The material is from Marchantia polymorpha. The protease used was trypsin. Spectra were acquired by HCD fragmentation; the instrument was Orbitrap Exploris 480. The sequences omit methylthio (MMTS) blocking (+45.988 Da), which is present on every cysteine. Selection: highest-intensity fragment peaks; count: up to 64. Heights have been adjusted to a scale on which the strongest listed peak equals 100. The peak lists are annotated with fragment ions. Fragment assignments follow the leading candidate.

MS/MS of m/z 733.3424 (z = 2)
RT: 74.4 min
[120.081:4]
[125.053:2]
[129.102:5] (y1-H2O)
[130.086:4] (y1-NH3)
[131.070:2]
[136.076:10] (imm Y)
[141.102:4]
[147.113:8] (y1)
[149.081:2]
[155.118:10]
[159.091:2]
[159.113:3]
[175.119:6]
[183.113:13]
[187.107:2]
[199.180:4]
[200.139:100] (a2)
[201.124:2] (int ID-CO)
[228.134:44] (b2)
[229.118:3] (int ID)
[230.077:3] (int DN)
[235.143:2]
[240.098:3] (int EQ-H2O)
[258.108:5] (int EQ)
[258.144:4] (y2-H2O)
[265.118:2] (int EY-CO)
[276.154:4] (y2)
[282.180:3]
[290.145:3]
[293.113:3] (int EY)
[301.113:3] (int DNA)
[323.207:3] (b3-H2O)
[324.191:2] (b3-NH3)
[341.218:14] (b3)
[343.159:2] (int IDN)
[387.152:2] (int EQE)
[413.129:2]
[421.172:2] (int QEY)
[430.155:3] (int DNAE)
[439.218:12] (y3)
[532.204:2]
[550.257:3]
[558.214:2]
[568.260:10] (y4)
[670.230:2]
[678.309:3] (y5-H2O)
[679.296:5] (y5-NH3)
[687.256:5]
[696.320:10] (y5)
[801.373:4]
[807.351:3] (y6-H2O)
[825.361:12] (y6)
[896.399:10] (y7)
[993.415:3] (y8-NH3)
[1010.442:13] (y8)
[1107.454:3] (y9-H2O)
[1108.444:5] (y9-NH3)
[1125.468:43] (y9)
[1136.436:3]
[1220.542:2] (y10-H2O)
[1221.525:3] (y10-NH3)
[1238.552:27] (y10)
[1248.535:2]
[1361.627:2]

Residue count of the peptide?
12 residues.

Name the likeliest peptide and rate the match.
NLIDNAEQEYEK 99%